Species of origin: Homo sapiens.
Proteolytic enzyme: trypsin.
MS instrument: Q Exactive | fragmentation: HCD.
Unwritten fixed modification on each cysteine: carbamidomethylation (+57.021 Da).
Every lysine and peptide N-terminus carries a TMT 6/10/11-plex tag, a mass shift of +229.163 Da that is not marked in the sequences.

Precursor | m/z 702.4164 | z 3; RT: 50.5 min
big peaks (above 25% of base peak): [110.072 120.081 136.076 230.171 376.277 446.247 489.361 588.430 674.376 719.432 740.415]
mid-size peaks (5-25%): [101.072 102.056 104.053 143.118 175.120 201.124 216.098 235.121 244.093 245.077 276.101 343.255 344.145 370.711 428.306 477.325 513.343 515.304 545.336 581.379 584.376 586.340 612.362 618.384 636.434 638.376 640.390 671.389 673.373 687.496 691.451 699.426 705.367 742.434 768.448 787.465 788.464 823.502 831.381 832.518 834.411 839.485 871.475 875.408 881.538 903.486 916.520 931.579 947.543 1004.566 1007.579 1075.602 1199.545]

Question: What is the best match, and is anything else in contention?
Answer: IFQTLN(deam)GAVDEVVLK (prob. 99%)

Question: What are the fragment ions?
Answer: {"101.072": "imm(Q)", "102.056": "imm(E)", "120.081": "imm(F)", "230.171": "cleaved tag", "244.093": "internal N(deam)GA", "343.255": "b1", "344.145": "internal VDE", "376.277": "y1", "489.361": "y2", "588.430": "y3", "618.384": "b3", "687.496": "y4", "719.432": "b4", "832.518": "b5", "947.543": "b6", "1004.566": "b7", "1075.602": "b8"}